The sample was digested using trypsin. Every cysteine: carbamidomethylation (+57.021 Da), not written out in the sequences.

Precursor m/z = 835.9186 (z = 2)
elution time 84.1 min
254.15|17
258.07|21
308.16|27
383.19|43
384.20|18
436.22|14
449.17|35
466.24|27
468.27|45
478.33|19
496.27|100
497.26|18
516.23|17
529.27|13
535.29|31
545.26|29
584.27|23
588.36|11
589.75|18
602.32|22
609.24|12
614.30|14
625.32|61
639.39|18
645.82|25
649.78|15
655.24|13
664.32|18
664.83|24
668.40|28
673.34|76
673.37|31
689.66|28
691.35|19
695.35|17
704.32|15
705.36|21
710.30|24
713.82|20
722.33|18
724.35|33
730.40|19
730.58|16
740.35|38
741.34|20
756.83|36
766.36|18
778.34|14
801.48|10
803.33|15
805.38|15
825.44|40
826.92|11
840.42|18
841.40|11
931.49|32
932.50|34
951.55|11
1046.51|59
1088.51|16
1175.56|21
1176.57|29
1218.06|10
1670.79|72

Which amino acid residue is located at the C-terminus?
Residue: lysine (K).

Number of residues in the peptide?
Residues: 16.

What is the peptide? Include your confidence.
1) [-17.0265]-QLTGLEDPIGEVTGMK (confidence 99%)

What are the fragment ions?
308.16 b3-H2O+; 383.19 b4+; 436.22 y4+; 466.24 y9++; 496.27 b5+; 535.29 y5+; 625.32 b6+; 664.32 y6+; 664.83 y13-NH3++; 673.34 y13++; 704.32 y7-NH3+; 722.33 b7-H2O+; 740.35 b7+; 826.92 parent-H2O++; 931.49 y9+; 1046.51 y10+; 1175.56 y11+; 1176.57 y11+ M+1

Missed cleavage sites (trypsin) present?
No.

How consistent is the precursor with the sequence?
From the calculated m/z, 835.9189, an error of -0.4 ppm follows.

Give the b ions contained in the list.
b4, b5, b6 and b7.

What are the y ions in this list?
y4, y5, y6, y9, y10, y11 and y13.